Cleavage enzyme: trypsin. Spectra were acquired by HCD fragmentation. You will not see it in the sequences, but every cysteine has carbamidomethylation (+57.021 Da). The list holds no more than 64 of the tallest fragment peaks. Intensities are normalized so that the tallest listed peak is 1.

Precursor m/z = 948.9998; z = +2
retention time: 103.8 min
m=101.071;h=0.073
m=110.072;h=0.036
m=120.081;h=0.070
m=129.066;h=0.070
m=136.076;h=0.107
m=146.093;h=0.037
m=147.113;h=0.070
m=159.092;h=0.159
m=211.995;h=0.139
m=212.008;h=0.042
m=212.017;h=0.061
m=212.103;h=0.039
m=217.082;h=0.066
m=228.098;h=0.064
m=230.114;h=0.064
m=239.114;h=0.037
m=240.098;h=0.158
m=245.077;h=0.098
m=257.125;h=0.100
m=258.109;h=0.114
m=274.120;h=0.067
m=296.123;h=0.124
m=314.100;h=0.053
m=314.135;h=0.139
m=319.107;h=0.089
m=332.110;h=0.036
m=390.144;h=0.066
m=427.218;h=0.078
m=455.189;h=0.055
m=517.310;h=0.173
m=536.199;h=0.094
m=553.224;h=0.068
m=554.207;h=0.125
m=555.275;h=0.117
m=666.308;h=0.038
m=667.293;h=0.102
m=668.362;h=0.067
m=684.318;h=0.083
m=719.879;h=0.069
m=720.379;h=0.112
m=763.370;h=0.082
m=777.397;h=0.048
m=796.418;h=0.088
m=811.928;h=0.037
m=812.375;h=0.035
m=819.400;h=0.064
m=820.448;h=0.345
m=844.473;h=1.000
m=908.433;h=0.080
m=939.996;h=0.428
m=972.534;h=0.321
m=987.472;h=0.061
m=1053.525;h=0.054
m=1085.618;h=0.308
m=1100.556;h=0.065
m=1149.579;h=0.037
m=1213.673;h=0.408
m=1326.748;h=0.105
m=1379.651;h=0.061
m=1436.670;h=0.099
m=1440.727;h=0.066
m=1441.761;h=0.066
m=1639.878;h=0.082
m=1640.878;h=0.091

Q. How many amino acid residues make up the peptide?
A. The peptide has 16 residues.

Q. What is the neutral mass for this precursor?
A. From (m/z − 1.00728) × 2 we get 1895.985 Da.

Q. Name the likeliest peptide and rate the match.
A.
  QEPTDIQLQPMVTQLR [near certain, 99%]

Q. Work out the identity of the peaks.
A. 101.071 a1, 217.082 int TD, 230.114 a2, 240.098 b2-18, 258.109 b2, 296.123 int PTD-18, 314.135 int PTD, 427.218 int PTDI, 517.310 y4, 553.224 b5-18, 554.207 b5-17, 555.275 int PTDIQ, 666.308 b6-18, 667.293 b6-17, 668.362 int PTDIQL, 684.318 b6, 811.928 y14-17^2, 812.375 b7, 820.448 y14^2, 844.473 y7, 908.433 b8-17, 939.996 precursor-18^2, 972.534 y8, 1053.525 b9, 1085.618 y9, 1213.673 y10, 1326.748 y11, 1441.761 y12, 1639.878 y14, 1640.878 y14 M+1